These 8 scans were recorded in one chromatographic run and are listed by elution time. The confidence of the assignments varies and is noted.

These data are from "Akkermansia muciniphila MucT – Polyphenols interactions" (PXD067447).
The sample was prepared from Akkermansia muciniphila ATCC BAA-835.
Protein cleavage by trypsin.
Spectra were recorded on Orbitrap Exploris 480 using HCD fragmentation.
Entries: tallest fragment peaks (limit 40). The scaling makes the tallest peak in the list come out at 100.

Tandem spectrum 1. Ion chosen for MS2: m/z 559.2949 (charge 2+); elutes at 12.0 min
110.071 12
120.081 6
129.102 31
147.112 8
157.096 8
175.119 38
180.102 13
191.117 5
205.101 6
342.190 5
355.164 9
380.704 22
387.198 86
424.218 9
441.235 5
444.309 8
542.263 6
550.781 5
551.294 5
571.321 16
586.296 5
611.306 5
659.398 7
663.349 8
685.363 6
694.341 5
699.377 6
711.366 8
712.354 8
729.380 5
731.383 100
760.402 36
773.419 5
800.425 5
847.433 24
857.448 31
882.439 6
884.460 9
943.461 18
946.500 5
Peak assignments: nothing assigned
Candidates: unidentified
Some peaks fit a peptide that may have been co-isolated: QEKEITVSPEQMKK (3+, m/z 558.96): 147.112 y1, 663.349 y5, 729.380 b6, 760.402 y6, 847.433 y7, 946.500 y8

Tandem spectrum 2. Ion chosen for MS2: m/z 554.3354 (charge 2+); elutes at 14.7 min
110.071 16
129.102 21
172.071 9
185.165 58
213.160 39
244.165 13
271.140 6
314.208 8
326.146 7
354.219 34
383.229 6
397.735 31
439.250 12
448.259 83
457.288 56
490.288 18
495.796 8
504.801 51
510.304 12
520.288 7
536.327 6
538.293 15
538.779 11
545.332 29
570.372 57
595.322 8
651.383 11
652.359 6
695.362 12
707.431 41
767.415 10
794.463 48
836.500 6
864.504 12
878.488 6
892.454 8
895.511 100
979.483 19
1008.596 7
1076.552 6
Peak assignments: 895.511 y7, 448.259 y7^2, 1008.596 y8 +L, 504.801 y8^2, 213.160 b2 +VL, 878.488 y7-NH3, 495.796 y8-H2O^2, 185.165 a2, 545.332 precursor-H2O^2
Candidates:
- VLPEQRPIR | 35%

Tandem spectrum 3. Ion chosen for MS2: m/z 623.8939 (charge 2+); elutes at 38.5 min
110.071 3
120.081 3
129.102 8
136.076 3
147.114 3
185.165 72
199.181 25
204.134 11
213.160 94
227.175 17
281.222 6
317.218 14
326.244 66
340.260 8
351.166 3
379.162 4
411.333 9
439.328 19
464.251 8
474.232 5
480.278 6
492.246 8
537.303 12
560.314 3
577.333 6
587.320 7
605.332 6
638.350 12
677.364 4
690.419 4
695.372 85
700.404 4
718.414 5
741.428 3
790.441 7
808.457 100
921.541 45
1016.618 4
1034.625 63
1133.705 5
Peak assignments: 147.114 y1 +K, 204.134 y2 +G, 317.218 y3 +L, 480.278 y4 +Y, 537.303 y5 +G, 638.350 y6 +T, 695.372 y7 +G, 808.457 y8 +L, 921.541 y9 +I, 1034.625 y10 +L, 213.160 b2 +IV, 326.244 b3 +L, 439.328 b4 +I, 129.102 y1-H2O, 677.364 y7-H2O, 790.441 y8-H2O, 1016.618 y10-H2O, 185.165 a2, 411.333 a4, 199.181 internal LI-CO, 227.175 internal LI, 340.260 internal LIL, 379.162 internal GTGY, 136.076 Y immonium
Candidates:
- IVLILGTGYLGK | 90%
- VILILGTGYLGK | 5%
Different peptides fit this precursor.

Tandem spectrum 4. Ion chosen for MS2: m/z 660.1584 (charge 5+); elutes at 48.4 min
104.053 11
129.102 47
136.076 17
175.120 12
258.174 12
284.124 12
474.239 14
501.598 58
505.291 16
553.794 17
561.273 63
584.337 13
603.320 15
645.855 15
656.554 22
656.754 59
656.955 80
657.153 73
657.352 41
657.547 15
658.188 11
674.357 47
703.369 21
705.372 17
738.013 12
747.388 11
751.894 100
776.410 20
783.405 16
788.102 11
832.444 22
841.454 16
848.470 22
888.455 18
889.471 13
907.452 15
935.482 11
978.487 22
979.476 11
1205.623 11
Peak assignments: nothing assigned
Candidates: no reliable match

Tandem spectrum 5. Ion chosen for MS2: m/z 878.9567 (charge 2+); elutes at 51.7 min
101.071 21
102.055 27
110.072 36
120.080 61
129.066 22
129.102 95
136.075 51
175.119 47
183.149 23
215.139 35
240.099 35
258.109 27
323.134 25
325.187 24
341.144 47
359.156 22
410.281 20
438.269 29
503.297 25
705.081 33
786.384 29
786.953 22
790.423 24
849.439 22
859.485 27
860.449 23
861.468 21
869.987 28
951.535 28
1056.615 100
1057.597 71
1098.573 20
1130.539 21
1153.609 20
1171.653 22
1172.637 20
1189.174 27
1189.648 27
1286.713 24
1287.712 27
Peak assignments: nothing assigned
Candidates: unidentified

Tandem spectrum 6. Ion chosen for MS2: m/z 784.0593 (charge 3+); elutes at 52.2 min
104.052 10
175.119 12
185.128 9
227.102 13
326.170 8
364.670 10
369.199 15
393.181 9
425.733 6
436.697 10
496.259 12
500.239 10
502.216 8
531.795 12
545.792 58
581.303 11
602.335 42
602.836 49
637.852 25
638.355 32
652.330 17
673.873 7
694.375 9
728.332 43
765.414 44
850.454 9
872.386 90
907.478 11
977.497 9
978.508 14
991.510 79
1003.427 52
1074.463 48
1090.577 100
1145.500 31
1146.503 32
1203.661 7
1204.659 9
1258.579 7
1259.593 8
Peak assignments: nothing assigned
Candidates: no confident match

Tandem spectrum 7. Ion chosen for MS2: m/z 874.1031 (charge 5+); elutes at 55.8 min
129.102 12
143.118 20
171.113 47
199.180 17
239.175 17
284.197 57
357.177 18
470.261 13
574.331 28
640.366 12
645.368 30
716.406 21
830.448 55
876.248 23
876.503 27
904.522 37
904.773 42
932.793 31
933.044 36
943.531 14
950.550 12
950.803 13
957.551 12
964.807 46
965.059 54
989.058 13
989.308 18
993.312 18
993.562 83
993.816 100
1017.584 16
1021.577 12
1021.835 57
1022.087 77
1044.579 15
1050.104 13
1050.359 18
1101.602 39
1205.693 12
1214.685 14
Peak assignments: nothing assigned
Candidates: no peptide assigned

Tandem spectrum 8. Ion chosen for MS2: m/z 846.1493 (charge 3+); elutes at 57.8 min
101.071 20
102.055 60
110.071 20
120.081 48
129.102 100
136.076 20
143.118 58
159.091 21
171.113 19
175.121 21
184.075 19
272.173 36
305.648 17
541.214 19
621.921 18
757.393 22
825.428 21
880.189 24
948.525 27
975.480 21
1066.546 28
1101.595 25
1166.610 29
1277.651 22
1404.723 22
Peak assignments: nothing assigned
Candidates: unassigned